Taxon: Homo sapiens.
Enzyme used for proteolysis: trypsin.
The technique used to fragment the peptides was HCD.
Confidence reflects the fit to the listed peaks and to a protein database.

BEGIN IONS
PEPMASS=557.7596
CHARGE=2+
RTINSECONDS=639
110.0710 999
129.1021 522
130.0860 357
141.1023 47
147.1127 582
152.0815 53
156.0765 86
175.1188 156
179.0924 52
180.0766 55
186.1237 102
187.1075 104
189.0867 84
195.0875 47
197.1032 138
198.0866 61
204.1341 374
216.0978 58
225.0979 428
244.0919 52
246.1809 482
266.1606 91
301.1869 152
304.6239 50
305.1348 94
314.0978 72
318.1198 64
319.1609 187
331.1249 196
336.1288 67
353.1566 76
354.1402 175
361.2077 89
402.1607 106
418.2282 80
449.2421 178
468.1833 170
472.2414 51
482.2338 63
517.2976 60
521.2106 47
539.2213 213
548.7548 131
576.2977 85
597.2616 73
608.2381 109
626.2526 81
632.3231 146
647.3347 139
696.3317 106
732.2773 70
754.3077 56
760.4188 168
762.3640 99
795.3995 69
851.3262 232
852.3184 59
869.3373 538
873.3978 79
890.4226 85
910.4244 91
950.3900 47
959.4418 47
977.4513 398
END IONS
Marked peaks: 110.07: imm H | 129.10: y1-H2O | 130.09: y1-NH3 | 147.11: y1 | 197.10: a2 | 198.09: int(SQ-H2O) | 216.10: int(SQ) | 225.10: b2 | 244.09: int(QD) | 246.18: y2 | 304.62: b6-H2O²⁺ | 331.12: int(SQD) | 336.13: b3-NH3 | 353.16: b3 | 361.21: y3 | 402.16: int(SQDA) | 468.18: b4 | 472.24: y4-NH3 | 521.21: b5-H2O | 539.22: b5 | 548.75: p-H2O²⁺ | 576.30: y5 | 608.24: b6-H2O | 626.25: b6 | 647.33: y6 | 754.31: b7 | 762.36: y7 | 851.33: b8-H2O | 852.32: b8-NH3 | 869.34: b8 | 873.40: y8-NH3 | 890.42: y8 | 950.39: b9-H2O | 959.44: y9-H2O | 977.45: y9
Best match: HSQDASQDVK
Match probability: 0.99
Formula: C44H71N15O19
Calculated monoisotopic mass: 1113.5051 Da
Precursor error: -0.4 ppm
Explained intensity: 69%
Backbone bonds with an ion: 9 of 9
Measured neutral mass: 1113.505 Da
Stretches of unproven order: none